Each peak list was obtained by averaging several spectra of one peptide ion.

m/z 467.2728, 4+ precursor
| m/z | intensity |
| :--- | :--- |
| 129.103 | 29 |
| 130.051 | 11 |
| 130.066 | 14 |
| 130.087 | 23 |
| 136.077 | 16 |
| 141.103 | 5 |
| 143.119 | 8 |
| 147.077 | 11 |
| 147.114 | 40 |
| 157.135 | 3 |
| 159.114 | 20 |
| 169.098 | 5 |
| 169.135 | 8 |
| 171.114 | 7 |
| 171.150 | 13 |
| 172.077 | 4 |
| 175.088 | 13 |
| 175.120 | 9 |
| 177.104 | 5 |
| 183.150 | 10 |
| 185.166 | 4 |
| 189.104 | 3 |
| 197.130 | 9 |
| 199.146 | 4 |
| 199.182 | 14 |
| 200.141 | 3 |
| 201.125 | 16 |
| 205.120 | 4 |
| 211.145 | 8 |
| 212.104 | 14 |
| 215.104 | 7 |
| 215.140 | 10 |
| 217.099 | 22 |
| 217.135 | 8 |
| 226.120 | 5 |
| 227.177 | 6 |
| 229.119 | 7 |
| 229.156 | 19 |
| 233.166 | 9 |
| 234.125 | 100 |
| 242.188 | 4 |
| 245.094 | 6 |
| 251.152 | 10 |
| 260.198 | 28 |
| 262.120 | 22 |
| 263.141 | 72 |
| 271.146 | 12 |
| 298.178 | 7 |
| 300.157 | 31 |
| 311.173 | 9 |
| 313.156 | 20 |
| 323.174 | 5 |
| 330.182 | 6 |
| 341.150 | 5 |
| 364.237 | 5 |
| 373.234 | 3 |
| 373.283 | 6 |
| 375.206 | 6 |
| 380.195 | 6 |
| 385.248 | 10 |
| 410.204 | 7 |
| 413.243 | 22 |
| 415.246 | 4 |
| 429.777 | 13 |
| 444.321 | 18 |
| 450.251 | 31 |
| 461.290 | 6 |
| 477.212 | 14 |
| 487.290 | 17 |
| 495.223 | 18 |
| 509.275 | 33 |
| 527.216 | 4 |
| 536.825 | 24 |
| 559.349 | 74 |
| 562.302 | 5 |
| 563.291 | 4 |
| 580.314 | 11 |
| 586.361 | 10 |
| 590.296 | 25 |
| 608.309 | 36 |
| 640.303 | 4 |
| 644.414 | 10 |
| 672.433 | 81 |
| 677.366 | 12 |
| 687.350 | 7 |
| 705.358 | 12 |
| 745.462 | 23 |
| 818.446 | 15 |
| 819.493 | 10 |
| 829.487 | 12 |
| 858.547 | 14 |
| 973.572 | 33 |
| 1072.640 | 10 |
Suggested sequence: VPTPNVSVVDLTVRLEK, confident, 98%
Modifications: none; Calculated mass: 1865.0622 Da
Assigned peaks: 129.103 is y1-H2O, 130.087 is y1-NH3, 147.114 is y1, 169.135 is a2, 197.130 is b2, 298.178 is b3, 311.173 is int(PNV), 313.156 is int(TPN), 373.234 is y6^2, 385.248 is int(VSVV), 410.204 is int(PTPN), 429.777 is y7^2, 487.290 is y8^2, 509.275 is b5, 536.825 is y9^2, 586.361 is y10^2, 644.414 is y5, 677.366 is b7-H2O, 745.462 is y6, 858.547 is y7, 973.572 is y8, 1072.640 is y9

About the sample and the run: Sample from Escherichia coli. Fragmentation technique: HCD.